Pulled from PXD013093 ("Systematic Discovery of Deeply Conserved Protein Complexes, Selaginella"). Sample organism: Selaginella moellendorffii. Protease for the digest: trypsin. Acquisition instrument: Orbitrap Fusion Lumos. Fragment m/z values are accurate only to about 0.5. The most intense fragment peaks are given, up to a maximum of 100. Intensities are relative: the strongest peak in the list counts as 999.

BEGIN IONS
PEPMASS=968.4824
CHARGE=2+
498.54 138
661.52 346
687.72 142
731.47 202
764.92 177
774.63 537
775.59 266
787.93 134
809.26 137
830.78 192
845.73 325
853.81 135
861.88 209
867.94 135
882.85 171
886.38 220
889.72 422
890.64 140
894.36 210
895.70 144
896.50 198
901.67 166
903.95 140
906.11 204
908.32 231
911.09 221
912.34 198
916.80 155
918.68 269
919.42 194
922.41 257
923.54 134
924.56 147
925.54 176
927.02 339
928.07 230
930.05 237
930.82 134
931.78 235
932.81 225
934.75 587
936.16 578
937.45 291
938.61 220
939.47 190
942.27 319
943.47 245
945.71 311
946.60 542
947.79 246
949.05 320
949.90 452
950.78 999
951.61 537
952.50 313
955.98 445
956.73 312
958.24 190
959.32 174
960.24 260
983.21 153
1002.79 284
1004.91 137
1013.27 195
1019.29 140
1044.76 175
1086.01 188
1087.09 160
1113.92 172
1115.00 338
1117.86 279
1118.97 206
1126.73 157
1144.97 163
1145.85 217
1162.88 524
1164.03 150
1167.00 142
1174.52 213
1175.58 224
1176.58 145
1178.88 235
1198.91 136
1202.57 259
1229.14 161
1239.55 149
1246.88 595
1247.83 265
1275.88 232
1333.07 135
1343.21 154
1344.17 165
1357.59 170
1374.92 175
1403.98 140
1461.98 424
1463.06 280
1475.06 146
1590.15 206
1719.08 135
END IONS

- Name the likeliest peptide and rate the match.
  * FVDISKEDLDLGAADEAK - very high, 99%

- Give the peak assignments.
  y12 1246.88
b8 934.75
y8 774.63
b10 1162.88
y14 1461.98
y9 889.72
y7 661.52
y16 2+ 845.73
y10 1002.79
y14 13C 1463.06
y11 1117.86
y8 13C 775.59
y12 13C 1247.83
b11 1275.88
y11 13C 1118.97
b15 1590.15
y13 1374.92
b8-H2O 916.80
b10 13C 1164.03
b14 1475.06
y9 13C 890.64
b13 1403.98
b16 1719.08
b12 1333.07

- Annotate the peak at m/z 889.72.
  The signal at m/z 889.72 is annotated y9: the last 9 residues (DLGAADEAK), charge 1+.

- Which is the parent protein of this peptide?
  Uncharacterized protein CR88-2 (CR88-2, D8TAK0), residues 613 to 630 (shared; other genes: 1).

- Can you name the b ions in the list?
  b8, b10, b11, b12, b13, b14, b15 and b16.